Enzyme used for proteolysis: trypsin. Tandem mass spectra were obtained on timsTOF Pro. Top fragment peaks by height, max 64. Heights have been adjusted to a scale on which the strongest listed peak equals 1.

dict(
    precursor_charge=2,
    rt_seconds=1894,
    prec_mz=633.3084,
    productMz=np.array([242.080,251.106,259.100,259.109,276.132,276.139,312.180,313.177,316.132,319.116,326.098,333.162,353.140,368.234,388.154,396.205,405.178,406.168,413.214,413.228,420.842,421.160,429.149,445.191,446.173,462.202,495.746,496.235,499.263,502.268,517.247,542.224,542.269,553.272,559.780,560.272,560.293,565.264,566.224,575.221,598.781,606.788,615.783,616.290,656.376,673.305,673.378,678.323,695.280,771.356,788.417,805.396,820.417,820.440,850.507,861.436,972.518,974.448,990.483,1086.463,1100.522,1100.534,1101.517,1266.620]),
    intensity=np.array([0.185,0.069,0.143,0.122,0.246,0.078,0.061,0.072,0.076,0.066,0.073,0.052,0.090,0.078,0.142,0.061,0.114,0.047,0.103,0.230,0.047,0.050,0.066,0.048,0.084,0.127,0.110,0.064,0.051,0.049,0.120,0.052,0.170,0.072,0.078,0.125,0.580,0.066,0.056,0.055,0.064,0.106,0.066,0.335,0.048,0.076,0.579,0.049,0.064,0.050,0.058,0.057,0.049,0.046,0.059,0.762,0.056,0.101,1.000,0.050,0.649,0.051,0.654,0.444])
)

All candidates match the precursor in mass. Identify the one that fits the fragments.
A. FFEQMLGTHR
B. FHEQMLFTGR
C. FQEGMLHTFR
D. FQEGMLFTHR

D (FQEGMLFTHR). b and y ions that find a matching peak: 3 for A, 1 for B, 9 for C and 11 for D.

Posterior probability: 0.99
Marked peaks: 312.180 (y2), 413.228 (y3), 560.293 (y4), 673.378 (y5), 861.436 (y7), 990.483 (y8), 495.746 (y8++), 559.780 (y9++), 276.132 (b2), 405.178 (b3), 462.202 (b4), 396.205 (y3-NH3), 1100.534 (y9-H2O), 1101.517 (y9-NH3), 259.109 (b2-NH3), 388.154 (b3-NH3), 575.221 (b5-H2O), 446.173 (int QEGM)